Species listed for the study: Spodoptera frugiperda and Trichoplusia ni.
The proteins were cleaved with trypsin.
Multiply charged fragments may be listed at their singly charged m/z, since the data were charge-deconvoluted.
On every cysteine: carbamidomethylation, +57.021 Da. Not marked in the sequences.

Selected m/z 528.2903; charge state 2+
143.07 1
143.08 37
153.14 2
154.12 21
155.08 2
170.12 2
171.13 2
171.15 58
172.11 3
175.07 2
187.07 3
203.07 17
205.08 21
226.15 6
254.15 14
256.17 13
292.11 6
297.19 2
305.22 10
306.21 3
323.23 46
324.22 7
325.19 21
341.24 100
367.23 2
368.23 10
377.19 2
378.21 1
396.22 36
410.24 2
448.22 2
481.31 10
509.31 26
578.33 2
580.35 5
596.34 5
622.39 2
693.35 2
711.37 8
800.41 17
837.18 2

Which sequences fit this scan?
(+43.01)-VLPGVAALSDA
Estimated probability: 90%

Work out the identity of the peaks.
mz,ion
143.08,b1
187.07,y2-18
205.08,y2
254.15,internal PGV
256.17,b2
292.11,y3
325.19,internal PGVA
367.23,internal LPGV
396.22,internal PGVAA
410.24,b4
481.31,a5
509.31,b5
580.35,b6
800.41,y9

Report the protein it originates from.
Phosphoglycerate kinase (LOC118262502, A0A0K2CTV7, Spodoptera frugiperda), residues 405 to 415 (not unique: other genes encoding it, 1).